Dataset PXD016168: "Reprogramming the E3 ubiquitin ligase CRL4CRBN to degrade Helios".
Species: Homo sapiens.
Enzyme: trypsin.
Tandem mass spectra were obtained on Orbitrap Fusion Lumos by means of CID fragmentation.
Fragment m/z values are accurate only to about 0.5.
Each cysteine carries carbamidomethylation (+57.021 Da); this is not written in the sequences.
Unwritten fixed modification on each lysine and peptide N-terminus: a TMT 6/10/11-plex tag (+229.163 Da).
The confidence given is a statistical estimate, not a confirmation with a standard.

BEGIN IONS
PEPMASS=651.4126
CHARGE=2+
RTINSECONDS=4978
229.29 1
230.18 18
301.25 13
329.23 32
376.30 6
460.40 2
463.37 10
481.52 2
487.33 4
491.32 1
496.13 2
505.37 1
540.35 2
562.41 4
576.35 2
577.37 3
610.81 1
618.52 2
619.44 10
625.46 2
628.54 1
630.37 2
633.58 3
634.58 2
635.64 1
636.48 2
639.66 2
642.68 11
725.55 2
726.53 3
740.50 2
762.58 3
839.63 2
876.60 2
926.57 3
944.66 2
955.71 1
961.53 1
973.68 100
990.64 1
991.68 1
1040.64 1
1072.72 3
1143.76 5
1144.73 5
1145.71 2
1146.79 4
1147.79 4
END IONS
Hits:
  VPNLSVSK | 98%
Chemical formula: C53[13C]8H106N12[15N]2O16
Monoisotopic mass: 1300.8120 Da
Cleavages seen: 5 of 7
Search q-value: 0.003
Protein: Histone H1t (H1-6, P22492)
Residues: 39-46
Taxon: Homo sapiens
Precursor neutral mass: 1300.811 Da
Labelled peaks:
  301.25 a1
  329.23 b1
  376.30 y1
  463.37 y2
  487.33 y7²⁺
  540.35 b3
  562.41 y3
  625.46 a4
  636.48 b4-NH3
  642.68 p-H2O²⁺
  740.50 b5
  762.58 y5
  839.63 b6
  926.57 b7
  973.68 y7